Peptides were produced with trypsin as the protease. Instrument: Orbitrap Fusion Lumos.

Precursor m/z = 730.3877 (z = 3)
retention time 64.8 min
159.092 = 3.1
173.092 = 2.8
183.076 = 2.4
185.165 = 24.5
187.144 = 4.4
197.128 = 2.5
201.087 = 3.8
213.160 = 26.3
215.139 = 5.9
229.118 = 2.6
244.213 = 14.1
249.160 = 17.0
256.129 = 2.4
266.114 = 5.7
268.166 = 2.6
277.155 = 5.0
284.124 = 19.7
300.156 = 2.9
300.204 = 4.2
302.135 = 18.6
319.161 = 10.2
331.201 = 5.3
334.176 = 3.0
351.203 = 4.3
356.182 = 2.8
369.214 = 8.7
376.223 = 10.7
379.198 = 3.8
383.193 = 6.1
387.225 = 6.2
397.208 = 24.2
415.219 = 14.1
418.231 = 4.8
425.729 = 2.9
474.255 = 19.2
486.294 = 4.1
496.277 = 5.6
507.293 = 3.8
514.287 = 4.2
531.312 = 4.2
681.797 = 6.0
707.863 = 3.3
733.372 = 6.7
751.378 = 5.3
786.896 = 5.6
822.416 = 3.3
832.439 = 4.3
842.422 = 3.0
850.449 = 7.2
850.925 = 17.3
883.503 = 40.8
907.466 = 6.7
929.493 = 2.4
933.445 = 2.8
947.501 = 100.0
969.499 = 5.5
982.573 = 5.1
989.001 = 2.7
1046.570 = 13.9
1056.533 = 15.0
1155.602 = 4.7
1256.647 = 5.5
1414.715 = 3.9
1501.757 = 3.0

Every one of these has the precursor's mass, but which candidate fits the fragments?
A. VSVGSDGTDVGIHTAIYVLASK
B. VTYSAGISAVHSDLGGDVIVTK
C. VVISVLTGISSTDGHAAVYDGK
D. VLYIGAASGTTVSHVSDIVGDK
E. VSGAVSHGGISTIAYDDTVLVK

VLYIGAASGTTVSHVSDIVGDK (D). The counts of b and y ions that match are 0 for A, 0 for B, 1 for C, 20 for D and 0 for E.

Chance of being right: 99%
Assignments:
y3 +GDK 319.161
y4 +V 418.231
y5 +I 531.312
y7 +SD 733.372
y8 +V 832.439
y9 +H 969.499
y10 +S 1056.533
y11 +V 1155.602
y12 +T 1256.647
y14 +GT 1414.715
y14 2+ 707.863
y15 +S 1501.757
y15 2+ 751.378
y16 2+ +A 786.896
y17 2+ +A 822.416
y18 2+ +G 850.925
y19 2+ +I 907.466
y20 2+ +Y 989.001
b2 +VL 213.160
b3 +Y 376.223
y3-NH3 302.135
y5-NH3 514.287
a2 185.165
internal-YIG 334.176
Further peaks fit a co-eluting peptide: EATIVPPAQIM(ox)FK (2+, m/z 730.90): b2 201.087, b4 415.219, y7 850.449, y8 947.501, y9 1046.570